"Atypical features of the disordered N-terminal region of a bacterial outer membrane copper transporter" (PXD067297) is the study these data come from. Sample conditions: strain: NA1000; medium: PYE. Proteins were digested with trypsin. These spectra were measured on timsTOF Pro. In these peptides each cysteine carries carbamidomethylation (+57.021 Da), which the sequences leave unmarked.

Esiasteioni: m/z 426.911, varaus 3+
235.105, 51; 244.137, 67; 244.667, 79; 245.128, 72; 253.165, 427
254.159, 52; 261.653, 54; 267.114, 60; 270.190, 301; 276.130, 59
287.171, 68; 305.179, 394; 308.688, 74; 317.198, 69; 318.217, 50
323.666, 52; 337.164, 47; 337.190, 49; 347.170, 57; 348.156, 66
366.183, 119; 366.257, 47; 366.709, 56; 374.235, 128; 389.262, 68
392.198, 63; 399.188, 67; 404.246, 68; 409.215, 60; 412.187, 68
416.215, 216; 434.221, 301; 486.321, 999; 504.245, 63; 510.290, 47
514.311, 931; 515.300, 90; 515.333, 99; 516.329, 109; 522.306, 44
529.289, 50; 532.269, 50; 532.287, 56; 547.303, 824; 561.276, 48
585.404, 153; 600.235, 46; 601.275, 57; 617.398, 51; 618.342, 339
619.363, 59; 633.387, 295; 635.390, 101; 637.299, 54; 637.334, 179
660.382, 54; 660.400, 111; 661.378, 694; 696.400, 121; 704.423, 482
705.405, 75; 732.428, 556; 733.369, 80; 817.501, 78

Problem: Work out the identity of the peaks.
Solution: 305.179 is y3 +TGK | 434.221 is y4 +E | 547.303 is y5 +L | 618.342 is y6 +A | 270.190 is b2 +LR | 514.311 is b4 +PF | 661.378 is b5 +F | 366.709 is b6 2+ +A | 287.171 is y3-H2O | 416.215 is y4-H2O | 529.289 is y5-H2O | 253.165 is b2-NH3 | 245.128 is int. PF | 254.159 is int. RP

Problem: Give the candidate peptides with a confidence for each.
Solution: LRPFFALETGK (prob. 99%)

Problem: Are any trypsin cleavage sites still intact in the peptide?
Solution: No missed sites.